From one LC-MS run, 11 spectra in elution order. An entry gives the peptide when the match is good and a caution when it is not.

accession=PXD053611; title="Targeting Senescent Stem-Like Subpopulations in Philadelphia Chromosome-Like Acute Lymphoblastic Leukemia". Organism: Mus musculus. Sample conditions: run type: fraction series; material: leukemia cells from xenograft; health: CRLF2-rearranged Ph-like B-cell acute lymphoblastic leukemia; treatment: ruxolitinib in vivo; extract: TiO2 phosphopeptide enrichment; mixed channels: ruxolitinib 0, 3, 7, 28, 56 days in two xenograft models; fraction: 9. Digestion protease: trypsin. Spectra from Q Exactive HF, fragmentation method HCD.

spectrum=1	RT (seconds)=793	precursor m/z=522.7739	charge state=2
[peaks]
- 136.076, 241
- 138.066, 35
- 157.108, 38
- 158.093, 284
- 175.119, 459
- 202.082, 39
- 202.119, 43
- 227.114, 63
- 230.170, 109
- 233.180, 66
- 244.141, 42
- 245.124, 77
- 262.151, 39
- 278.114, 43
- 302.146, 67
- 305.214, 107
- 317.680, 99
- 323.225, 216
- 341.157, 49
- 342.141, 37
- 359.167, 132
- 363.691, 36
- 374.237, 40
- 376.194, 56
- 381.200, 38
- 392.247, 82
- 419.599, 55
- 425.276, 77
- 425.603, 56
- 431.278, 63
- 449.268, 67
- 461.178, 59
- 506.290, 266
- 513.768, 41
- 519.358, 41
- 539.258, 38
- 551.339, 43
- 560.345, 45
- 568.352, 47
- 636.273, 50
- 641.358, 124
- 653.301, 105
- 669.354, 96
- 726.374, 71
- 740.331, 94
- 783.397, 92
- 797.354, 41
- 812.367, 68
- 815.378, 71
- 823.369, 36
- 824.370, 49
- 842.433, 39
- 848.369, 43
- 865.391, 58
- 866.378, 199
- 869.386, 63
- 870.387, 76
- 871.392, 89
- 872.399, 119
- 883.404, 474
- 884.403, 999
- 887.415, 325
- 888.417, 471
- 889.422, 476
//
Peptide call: [TMTpro]-SGGYGGSR (confidence 99%)
Formula: C37[13C]7H70N12[15N]2O15
Share of listed intensity explained: 34%
Cleavages seen: 7 of 7
Order not shown by the fragments: none
Assignments: y1 = 175.119; y2 = 262.151; y4 = 376.194; y5 = 539.258; y7 = 653.301; b1 = 392.247; b2 = 449.268; b3 = 506.290; b4 = 669.354; b5 = 726.374; b6 = 783.397; y1-H2O = 157.108; y1-NH3 = 158.093; y2-H2O = 244.141; y2-NH3 = 245.124; y3-NH3 = 302.146; y4-NH3 = 359.167; y7-NH3 = 636.273; a4 = 641.358; p-H2O 2+ = 513.768; internal GGS = 202.082; internal GGY = 278.114; imm(Y) = 136.076; intact tag = 305.214

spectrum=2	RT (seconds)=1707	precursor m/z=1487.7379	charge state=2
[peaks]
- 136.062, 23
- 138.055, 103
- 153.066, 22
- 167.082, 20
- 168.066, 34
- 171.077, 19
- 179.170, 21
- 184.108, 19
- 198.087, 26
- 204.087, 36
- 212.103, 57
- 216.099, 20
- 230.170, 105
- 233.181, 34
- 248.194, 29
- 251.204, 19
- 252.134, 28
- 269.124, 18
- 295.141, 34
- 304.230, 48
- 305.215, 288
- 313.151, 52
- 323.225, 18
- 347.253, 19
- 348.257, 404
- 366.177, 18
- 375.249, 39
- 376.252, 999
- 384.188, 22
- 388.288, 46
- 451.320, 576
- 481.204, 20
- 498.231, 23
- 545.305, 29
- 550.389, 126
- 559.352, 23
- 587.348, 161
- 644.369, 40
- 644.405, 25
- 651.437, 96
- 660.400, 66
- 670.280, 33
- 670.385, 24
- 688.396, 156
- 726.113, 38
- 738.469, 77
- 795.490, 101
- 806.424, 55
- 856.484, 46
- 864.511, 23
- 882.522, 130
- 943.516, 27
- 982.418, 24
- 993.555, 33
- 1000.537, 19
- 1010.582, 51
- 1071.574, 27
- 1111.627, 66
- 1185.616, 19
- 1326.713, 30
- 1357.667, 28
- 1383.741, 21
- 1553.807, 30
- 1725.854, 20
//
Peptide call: [TMTpro]-APNTPASGANGDGSM[Oxidation]SQTQSGSTVK[TMTpro] (confidence 99%)
Formula: C108[13C]14H202N32[15N]4O47S
Share of listed intensity explained: 80%
Cleavages seen: 18 of 24
Order not shown by the fragments: P2-N3, P5-A6, G11-D12, G13-M15, S16-Q17
Assignments: y1 = 451.320; y2 = 550.389; y3 = 651.437; y4 = 738.469; y5 = 795.490; y6 = 882.522; y7 = 1010.582; y8 = 1111.627; y10 = 1326.713; b1 = 376.252; b3 = 587.348; b4 = 688.396; b6 = 856.484; b7 = 943.516; b8 = 1000.537; b9 = 1071.574; b10 = 1185.616; b12 = 1357.667; y6-H2O = 864.511; y7-NH3 = 993.555; y13-CH4SO = 1553.807; y15-CH4SO = 1725.854; b4-H2O = 670.385; a1 = 348.257; a3 = 559.352; a4 = 660.400; internal PN-CO = 184.108; internal NT-H2O = 198.087; internal PN = 212.103; internal NT = 216.099; internal PNT-H2O = 295.141; internal PNT = 313.151; internal NTPA = 384.188; internal PASGAN = 498.231; intact tag = 305.215

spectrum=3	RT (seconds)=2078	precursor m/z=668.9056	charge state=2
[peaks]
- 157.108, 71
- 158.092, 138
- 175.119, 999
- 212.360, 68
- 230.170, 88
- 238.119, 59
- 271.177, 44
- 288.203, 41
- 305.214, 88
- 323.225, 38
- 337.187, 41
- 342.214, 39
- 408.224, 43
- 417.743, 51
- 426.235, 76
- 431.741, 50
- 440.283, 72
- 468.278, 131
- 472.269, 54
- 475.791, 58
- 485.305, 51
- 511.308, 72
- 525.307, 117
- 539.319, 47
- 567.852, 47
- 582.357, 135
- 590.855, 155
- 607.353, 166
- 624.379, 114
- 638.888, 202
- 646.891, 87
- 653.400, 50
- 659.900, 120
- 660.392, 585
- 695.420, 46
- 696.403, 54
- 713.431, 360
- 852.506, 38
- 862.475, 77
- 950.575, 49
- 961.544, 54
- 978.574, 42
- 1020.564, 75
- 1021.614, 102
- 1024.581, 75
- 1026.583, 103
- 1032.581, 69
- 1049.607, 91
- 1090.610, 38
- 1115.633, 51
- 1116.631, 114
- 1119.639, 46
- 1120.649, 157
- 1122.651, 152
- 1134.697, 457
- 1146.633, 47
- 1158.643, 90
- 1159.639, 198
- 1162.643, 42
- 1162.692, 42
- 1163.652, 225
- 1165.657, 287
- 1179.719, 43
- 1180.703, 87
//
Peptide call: [TMTpro]-YRPGTVALR (confidence 99%)
Formula: C54[13C]7H102N16[15N]2O15
Share of listed intensity explained: 58%
Cleavages seen: 5 of 8
Order not shown by the fragments: P3-V6
Assignments: y1 = 175.119; y2 = 288.203; y7 = 713.431; b1 = 468.278; b2 = 624.379; b6 = 978.574; b7 = 1049.607; b7 2+ = 525.307; b8 = 1162.692; y1-H2O = 157.108; y1-NH3 = 158.092; y2-NH3 = 271.177; y3-NH3 = 342.214; y7-H2O = 695.420; y7-NH3 = 696.403; y8-NH3 = 852.506; b2-NH3 = 607.353; b5-NH3 = 862.475; b5-NH3 2+ = 431.741; b6-NH3 = 961.544; b7-NH3 = 1032.581; a1 = 440.283; a6 = 950.575; a7 = 1021.614; a8 = 1134.697; p-H2O 2+ = 659.900; p-NH3 2+ = 660.392; internal PGTVA = 426.235; internal PGTVAL = 539.319; intact tag = 305.214

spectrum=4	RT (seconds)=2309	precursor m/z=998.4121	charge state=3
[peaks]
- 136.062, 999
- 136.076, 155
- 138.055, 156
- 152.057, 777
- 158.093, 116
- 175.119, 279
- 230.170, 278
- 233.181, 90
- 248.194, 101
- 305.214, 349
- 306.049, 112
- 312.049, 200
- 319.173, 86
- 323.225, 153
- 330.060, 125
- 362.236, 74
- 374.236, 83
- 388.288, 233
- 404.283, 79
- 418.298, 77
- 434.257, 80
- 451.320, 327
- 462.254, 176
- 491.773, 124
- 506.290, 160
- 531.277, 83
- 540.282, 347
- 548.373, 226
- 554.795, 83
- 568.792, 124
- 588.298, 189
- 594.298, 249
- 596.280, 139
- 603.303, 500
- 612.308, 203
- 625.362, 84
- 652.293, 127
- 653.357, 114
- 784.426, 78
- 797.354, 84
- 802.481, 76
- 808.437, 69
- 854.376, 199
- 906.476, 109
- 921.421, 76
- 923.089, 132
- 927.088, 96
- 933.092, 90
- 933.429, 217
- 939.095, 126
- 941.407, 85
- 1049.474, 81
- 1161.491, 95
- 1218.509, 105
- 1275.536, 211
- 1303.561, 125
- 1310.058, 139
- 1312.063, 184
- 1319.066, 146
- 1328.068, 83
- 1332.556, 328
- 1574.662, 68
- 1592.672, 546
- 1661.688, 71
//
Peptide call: [TMTpro]-GGSFGGRSS[Phospho]GS[Phospho]PYGGGYGSGGGSGGYGSR (confidence 65%); or [TMTpro]-GGSFGGRS[Phospho]SGS[Phospho]PYGGGYGSGGGSGGYGSR (confidence 35%)
Too few site-determining ions to place the modification firmly.
Assignments (top candidate): y1 = 175.119; y3 = 319.173; y6 = 596.280; y9 = 797.354; y10 = 854.376; y11 = 941.407; y13 = 1161.491; y14 = 1218.509; y15 = 1275.536; y16 = 1332.556; y18 = 1592.672; b1 = 362.236; b3 = 506.290; b4 = 653.357; b7 2+ = 462.254; y1-NH3 = 158.093; y18-H2O = 1574.662; b7-NH3 = 906.476; b9-H3PO4 2+ = 540.282; b10-H3PO4 2+ = 568.792; b11-H3PO4 2+ = 652.293; a4 = 625.362; imm(Y) = 136.076; intact tag = 305.214

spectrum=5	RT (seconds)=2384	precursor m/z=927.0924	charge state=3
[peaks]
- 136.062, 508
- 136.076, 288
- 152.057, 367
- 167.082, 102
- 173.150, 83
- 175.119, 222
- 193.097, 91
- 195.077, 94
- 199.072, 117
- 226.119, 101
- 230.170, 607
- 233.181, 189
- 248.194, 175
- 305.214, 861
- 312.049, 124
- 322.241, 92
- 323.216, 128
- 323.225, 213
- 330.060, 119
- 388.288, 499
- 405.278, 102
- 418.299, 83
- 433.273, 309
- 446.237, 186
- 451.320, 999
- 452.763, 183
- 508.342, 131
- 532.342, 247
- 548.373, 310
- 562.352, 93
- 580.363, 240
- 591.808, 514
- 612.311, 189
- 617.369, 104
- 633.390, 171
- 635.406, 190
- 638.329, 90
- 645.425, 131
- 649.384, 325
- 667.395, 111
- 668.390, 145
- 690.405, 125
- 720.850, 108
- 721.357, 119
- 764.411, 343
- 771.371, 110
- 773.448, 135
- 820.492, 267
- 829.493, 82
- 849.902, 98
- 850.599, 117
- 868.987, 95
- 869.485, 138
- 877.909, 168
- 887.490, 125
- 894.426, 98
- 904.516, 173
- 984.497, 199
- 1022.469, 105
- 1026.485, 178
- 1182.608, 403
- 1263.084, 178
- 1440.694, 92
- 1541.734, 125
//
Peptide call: [TMTpro]-QVTRDYDEEEQGYDS[Phospho]EK[TMTpro] (confidence 98%)
Formula: C102[13C]14H178N25[15N]4O47P
Share of listed intensity explained: 46%
Cleavages seen: 9 of 16
Order not shown by the fragments: R4-D5, Y6-D7, E10-G12, Y13-S15
Assignments: y1 = 451.320; y2 = 580.363; b1 = 433.273; b2 = 532.342; b3 = 633.390; b5 = 904.516; b5 2+ = 452.763; b7 = 1182.608; b7 2+ = 591.808; b9 = 1440.694; b9 2+ = 720.850; b12 2+ = 877.909; y2-H2O = 562.352; y3-H3PO4 = 649.384; y4-H3PO4 = 764.411; y6-H3PO4 = 984.497; b5-NH3 = 887.490; a1 = 405.278; p-H3PO4 3+ = 894.426; imm(Y) = 136.076; intact tag = 305.214; b9 2+ M+1 = 721.357

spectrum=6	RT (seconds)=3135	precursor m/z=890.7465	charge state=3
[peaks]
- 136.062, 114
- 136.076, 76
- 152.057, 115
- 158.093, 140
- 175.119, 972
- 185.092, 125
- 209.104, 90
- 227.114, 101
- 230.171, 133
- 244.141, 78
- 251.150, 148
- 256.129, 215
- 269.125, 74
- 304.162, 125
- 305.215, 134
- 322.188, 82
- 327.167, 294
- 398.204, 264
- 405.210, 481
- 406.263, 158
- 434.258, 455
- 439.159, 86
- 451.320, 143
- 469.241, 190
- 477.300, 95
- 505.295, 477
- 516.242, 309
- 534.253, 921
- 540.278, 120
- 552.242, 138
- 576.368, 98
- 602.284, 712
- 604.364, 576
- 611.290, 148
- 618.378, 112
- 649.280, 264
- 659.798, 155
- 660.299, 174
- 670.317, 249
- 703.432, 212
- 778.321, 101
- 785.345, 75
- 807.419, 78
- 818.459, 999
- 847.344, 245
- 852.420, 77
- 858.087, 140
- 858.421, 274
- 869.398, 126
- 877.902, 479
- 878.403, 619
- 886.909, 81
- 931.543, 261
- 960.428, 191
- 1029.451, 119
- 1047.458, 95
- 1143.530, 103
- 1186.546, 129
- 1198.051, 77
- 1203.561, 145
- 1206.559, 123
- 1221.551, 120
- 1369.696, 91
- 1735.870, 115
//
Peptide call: [TMTpro]-EAVVDLHADDSRIS[Phospho]EDETER (confidence 95%)
Formula: C100[13C]7H174N29[15N]2O46P
Share of listed intensity explained: 73%
Cleavages seen: 13 of 19
Order not shown by the fragments: H7-D10, S11-S14
Assignments: y1 = 175.119; y2 = 304.162; y3 = 405.210; y4 = 534.253; y5 = 649.280; y6 = 778.321; b1 = 434.258; b2 = 505.295; b3 = 604.364; b4 = 703.432; b5 = 818.459; b6 = 931.543; b10 = 1369.696; y1-NH3 = 158.093; y4-H2O = 516.242; y7-H3PO4 = 847.344; y8-H3PO4 = 960.428; y10-H3PO4 = 1203.561; y10-H3PO4 2+ = 602.284; y11-H3PO4 2+ = 659.798; y15-H3PO4 2+ = 877.902; a1 = 406.263; a2 = 477.300; a3 = 576.368; p-H3PO4 3+ = 858.087; internal HA = 209.104; internal SR = 244.141; internal LH = 251.150; internal LHA = 322.188; internal HADD = 439.159; intact tag = 305.215; y11-H3PO4 2+ M+1 = 660.299; p-H3PO4 3+ M+1 = 858.421; y15-H3PO4 2+ M+1 = 878.403

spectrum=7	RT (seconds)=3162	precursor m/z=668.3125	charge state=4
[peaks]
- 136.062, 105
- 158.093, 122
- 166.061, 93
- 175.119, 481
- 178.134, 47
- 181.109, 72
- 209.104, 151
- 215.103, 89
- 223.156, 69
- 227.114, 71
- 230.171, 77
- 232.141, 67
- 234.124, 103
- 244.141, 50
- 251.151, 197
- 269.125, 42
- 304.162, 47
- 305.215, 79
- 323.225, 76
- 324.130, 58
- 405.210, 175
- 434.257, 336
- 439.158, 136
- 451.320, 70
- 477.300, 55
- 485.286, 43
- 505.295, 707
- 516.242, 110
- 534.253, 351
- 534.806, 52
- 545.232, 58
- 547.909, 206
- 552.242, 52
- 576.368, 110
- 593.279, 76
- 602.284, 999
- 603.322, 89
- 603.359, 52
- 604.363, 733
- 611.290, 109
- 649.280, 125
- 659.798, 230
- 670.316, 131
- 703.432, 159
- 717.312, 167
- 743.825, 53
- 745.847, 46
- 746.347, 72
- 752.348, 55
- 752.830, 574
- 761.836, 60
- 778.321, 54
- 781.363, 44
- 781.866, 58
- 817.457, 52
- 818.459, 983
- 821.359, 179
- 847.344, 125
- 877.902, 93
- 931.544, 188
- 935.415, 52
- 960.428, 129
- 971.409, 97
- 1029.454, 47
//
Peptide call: [TMTpro]-EAVVDLHADDSRIS[Phospho]EDETER (confidence 95%)
Formula: C100[13C]7H174N29[15N]2O46P
Share of listed intensity explained: 79%
Cleavages seen: 13 of 19
Order not shown by the fragments: A8-S14
Assignments: y1 = 175.119; y2 = 304.162; y3 = 405.210; y4 = 534.253; y5 = 649.280; y6 = 778.321; b1 = 434.257; b2 = 505.295; b3 = 604.363; b4 = 703.432; b5 = 818.459; b6 = 931.544; b7 2+ = 534.806; y1-NH3 = 158.093; y4-H2O = 516.242; y7-H3PO4 = 847.344; y8-H3PO4 = 960.428; y10-H3PO4 2+ = 602.284; y11-H3PO4 2+ = 659.798; y12-H3PO4 2+ = 717.312; y13-H3PO4 2+ = 752.830; y14-H3PO4 2+ = 821.359; y15-H3PO4 2+ = 877.902; y16-H3PO4 2+ = 935.415; a2 = 477.300; a3 = 576.368; internal HA-CO = 181.109; internal HA = 209.104; internal VD = 215.103; internal LH-CO = 223.156; internal SR = 244.141; internal LH = 251.151; internal HAD = 324.130; internal HADD = 439.158; intact tag = 305.215

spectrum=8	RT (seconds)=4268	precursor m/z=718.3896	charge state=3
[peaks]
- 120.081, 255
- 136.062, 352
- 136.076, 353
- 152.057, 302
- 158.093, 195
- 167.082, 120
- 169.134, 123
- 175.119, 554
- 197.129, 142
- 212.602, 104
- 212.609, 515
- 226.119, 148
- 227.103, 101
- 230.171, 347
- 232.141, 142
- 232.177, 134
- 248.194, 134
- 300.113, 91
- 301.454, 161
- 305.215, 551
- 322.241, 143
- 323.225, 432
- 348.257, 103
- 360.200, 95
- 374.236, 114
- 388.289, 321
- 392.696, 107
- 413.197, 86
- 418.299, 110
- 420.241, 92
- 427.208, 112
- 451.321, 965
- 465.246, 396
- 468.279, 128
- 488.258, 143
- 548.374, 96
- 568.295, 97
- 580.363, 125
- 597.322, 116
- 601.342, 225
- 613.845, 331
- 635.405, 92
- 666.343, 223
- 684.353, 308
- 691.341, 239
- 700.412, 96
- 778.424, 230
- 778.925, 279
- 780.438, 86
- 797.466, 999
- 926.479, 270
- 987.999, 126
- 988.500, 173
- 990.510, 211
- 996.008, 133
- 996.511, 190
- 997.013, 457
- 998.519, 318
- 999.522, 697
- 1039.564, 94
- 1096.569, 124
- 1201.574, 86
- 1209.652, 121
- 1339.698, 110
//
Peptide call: [+304.2071]-YESLELC[+58.0055]RPVLQQGR (confidence 90%)
Assignments: y1 = 175.119; y2 = 232.141; y3 = 360.200; y4 = 488.258; y5 = 601.342; y6 = 700.412; y7 = 797.466; b1 = 468.279; b2 = 597.322; b3 = 684.353; b5 = 926.479; b6 = 1039.564; y1-NH3 = 158.093; y7-NH3 = 780.438; b3-H2O = 666.343; imm(Y) = 136.076; intact tag = 305.215

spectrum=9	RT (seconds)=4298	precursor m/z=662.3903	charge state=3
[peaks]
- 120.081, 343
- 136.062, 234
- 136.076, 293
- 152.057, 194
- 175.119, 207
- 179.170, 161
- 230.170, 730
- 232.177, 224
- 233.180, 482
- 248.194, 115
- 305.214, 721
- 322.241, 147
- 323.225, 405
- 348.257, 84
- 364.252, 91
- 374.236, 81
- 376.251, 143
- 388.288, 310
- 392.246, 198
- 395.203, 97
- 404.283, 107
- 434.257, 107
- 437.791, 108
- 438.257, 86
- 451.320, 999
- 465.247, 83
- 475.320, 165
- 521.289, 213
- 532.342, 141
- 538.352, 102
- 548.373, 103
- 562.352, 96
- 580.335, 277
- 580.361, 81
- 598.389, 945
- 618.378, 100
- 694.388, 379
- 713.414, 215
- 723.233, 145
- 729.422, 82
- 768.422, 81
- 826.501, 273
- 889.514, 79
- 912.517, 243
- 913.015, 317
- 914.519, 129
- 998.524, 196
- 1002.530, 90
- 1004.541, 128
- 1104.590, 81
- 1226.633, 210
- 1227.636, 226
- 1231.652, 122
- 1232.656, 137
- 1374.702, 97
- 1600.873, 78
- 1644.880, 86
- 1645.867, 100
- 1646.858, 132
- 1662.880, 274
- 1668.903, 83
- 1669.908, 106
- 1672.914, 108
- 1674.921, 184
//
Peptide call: [TMTpro]-SGK[TMTpro]YDLDFK[TMTpro] (confidence 99%)
Formula: C73[13C]21H148N14[15N]6O25
Share of listed intensity explained: 37%
Cleavages seen: 6 of 8
Order not shown by the fragments: G2-K3, Y4-D5
Assignments: y1 = 451.320; y2 = 598.389; y3 = 713.414; y4 = 826.501; y6 = 1104.590; b1 = 392.246; b5 2+ = 580.335; b7 2+ = 694.388; a1 = 364.252; internal GK[TMTpro]YD = 768.422; imm(F) = 120.081; imm(Y) = 136.076; intact tag = 305.214

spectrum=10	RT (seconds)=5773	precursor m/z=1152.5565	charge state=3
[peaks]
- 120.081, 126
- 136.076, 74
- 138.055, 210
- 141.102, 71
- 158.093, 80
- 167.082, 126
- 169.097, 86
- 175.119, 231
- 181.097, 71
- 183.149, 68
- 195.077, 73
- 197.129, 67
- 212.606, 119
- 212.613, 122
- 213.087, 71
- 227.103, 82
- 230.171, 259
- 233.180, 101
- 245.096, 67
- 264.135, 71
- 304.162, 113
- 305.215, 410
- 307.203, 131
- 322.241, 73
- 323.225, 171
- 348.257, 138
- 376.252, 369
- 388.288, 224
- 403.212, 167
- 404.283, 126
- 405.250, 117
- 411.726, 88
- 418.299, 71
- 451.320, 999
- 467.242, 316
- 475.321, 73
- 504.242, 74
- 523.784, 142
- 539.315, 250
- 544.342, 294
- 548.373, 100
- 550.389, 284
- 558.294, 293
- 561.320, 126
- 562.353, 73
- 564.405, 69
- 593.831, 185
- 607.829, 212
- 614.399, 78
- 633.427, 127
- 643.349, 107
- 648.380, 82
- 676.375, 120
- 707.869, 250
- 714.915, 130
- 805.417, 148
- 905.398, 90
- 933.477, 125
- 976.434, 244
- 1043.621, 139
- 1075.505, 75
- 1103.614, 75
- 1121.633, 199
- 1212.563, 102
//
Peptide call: [+304.2071]-AYHEQLS[+79.9663]VAEITNAC[+58.0055]FEPANQM[+15.9949]VK[+304.2071] (confidence 90%)
Assignments: y1 = 451.320; y2 = 550.389; b1 = 376.252; b2 = 539.315; b3 = 676.375; b4 = 805.417; b4 2+ = 403.212; b5 = 933.477; b5 2+ = 467.242; b6 2+ = 523.784; y3-CH4SO = 633.427; y7-CH4SO = 1043.621; b7-H3PO4 2+ = 558.294; b8-H3PO4 2+ = 607.829; b9-H3PO4 2+ = 643.349; b10-H3PO4 2+ = 707.869; a1 = 348.257; a3 = 648.380; internal PA-CO = 141.102; internal PA = 169.097; internal EP = 227.103; imm(F) = 120.081; imm(Y) = 136.076; intact tag = 305.215

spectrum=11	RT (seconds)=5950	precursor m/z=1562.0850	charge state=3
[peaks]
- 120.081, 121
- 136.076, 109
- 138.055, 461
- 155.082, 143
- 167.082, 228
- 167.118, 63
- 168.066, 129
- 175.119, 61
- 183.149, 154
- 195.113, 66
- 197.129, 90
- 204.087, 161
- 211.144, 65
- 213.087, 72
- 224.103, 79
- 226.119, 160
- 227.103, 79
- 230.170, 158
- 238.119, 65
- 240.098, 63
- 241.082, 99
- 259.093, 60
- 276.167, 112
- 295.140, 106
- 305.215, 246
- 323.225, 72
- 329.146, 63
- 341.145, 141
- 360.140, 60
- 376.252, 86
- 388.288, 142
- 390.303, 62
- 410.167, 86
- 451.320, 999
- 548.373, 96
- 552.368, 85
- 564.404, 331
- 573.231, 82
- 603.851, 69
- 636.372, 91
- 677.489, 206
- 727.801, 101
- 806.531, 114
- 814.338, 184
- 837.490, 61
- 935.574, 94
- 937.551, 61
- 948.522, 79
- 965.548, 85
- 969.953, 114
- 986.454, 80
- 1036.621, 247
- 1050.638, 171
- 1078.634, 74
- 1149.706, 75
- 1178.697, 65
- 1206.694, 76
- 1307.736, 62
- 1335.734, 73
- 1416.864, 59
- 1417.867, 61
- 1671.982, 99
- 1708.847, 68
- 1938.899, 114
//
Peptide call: [TMTpro]-RTFQQIQEEEDDDYPGSYS[Phospho]PQDPSAGPLLTEELIK[TMTpro] (confidence 55%); or [TMTpro]-RTFQQIQEEEDDDYPGS[Phospho]YSPQDPSAGPLLTEELIK[TMTpro] (confidence 15%); or [TMTpro]-RTFQQIQEEEDDDYPGSY[Phospho]SPQDPSAGPLLTEELIK[TMTpro] (confidence 10%); or [TMTpro]-RTFQQIQEEEDDDY[Phospho]PGSYSPQDPSAGPLLTEELIK[TMTpro] (confidence 10%); or something unlisted (confidence 10%)
Too few site-determining ions to place the modification firmly.
Assignments (top candidate): y1 = 451.320; y2 = 564.404; y3 = 677.489; y4 = 806.531; y5 = 935.574; y6 = 1036.621; y7 = 1149.706; y10 = 1416.864; y13 = 1671.982; b4 = 837.490; b5 = 965.548; b6 = 1078.634; b7 = 1206.694; b7 2+ = 603.851; b8 = 1335.734; b11 = 1708.847; b13 = 1938.899; b13 2+ = 969.953; b5-NH3 = 948.522; a5 = 937.551; a6 = 1050.638; a7 = 1178.697; a8 = 1307.736; internal PG = 155.082; internal PL-CO = 183.149; internal PL = 211.144; internal DP = 213.087; internal PQ = 226.119; internal EE-H2O = 241.082; internal EE = 259.093; internal PQD = 341.145; internal TEE = 360.140; imm(F) = 120.081; imm(Y) = 136.076; intact tag = 305.215; y10 M+1 = 1417.867